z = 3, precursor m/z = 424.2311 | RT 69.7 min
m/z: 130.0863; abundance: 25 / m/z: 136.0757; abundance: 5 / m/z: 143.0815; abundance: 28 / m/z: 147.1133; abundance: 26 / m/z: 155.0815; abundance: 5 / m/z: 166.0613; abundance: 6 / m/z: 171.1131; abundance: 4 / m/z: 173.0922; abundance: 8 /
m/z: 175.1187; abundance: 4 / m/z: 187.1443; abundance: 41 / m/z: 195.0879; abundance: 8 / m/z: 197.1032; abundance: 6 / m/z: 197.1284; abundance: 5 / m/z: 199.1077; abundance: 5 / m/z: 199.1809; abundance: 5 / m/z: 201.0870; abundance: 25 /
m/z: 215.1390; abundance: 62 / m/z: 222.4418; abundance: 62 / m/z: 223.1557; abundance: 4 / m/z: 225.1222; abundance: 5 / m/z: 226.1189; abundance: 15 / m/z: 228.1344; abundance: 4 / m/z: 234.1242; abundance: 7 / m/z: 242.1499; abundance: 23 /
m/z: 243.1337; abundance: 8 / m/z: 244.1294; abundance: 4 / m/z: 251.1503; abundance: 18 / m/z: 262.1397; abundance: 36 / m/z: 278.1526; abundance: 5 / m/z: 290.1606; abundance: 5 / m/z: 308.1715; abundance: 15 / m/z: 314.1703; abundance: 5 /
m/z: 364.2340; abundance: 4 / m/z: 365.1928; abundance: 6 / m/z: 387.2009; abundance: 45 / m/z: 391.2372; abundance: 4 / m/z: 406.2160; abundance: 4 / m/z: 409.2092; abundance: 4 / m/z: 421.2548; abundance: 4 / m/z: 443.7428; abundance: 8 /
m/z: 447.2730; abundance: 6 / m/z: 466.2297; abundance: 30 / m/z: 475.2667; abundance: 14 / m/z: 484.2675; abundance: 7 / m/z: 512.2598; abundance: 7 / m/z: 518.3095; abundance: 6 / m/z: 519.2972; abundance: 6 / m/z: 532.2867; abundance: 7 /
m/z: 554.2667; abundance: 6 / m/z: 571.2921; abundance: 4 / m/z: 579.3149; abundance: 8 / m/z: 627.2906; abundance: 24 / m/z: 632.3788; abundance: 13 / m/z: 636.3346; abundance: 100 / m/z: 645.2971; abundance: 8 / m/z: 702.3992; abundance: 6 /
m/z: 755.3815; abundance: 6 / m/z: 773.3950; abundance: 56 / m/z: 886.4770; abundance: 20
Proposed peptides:
1. AAEILHGLGFDK 99%
Formula: C58H91N15O17; Monoisotopic mass: 1269.6717 Da; Precursor mass error: -0.2 ppm; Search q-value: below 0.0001; Species: Cajanus cajan; Measured neutral mass: 1269.671 Da
Matched peaks: {"y1-NH3": 130.09, "b2": 143.08, "y1": 147.11, "int GL": 171.11, "int AE-CO": 173.09, "int HG": 195.09, "int AE": 201.09, "int EI-CO": 215.14, "int LH-CO": 223.16, "int EI-H2O": 225.12, "int GLG": 228.13, "int EI": 243.13, "a3": 244.13, "int LH": 251.15, "y2": 262.14, "y5++": 290.16, "int LHG": 308.17, "int AEI": 314.17, "int ILH": 364.23, "int HGLG": 365.19, "y7++": 387.20, "y3": 409.21, "int ILHG": 421.25, "y8++": 443.74, "y4": 466.23, "y5": 579.31, "y6": 636.33, "y7-H2O": 755.38, "y7": 773.40, "y8": 886.48}

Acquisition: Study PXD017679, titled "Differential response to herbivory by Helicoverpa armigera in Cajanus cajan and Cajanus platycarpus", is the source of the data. The sample was sourced from Cajanus cajan. Recorded for this sample: material: leaf. The protease here was trypsin. What were the spectra measured on? Q Exactive HF.